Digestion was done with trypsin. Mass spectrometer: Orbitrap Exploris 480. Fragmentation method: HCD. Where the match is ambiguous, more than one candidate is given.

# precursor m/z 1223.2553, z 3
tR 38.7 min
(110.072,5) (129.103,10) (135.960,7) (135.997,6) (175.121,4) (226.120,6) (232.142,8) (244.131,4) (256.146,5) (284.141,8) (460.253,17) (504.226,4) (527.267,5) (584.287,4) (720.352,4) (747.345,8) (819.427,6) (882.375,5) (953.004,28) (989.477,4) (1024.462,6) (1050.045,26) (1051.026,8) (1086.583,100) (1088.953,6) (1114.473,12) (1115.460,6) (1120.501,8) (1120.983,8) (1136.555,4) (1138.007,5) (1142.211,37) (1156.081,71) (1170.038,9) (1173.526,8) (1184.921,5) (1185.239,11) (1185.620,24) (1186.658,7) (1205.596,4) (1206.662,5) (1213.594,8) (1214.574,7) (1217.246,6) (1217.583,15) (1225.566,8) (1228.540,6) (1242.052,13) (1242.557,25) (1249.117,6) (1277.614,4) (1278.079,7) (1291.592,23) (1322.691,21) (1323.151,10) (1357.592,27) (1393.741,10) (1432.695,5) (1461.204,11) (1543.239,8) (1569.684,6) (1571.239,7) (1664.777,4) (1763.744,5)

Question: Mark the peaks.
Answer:
* 110.072 = imm(H)
* 175.121 = y1
* 226.120 = b2-18
* 232.142 = y2
* 244.131 = b2
* 256.146 = int(PW-28)
* 284.141 = int(PW)
* 460.253 = y4
* 504.226 = b9-17^2+
* 527.267 = b4
* 584.287 = b5
* 720.352 = int(PWEVAH)
* 747.345 = b6
* 882.375 = b16^2+
* 953.004 = y17^2+
* 1024.462 = b9
* 1050.045 = y19^2+
* 1086.583 = y10
* 1138.007 = b20^2+
* 1142.211 = y31^3+
* 1156.081 = y21^2+
* 1173.526 = b21^2+
* 1213.594 = y22^2+
* 1214.574 = a11
* 1217.246 = precursor-18^3+
* 1217.583 = precursor-17^3+
* 1242.052 = b22^2+
* 1242.557 = b11
* 1249.117 = y23^2+
* 1291.592 = b23^2+
* 1357.592 = b12
* 1393.741 = y13
* 1432.695 = y26^2+
* 1461.204 = y27^2+
* 1569.684 = b14
* 1571.239 = y29^2+
* 1763.744 = b16

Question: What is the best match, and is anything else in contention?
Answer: DKPWGYGGYFADPDGHPWEVAHVPSLTLDVEGR
Chance of being right: 0.99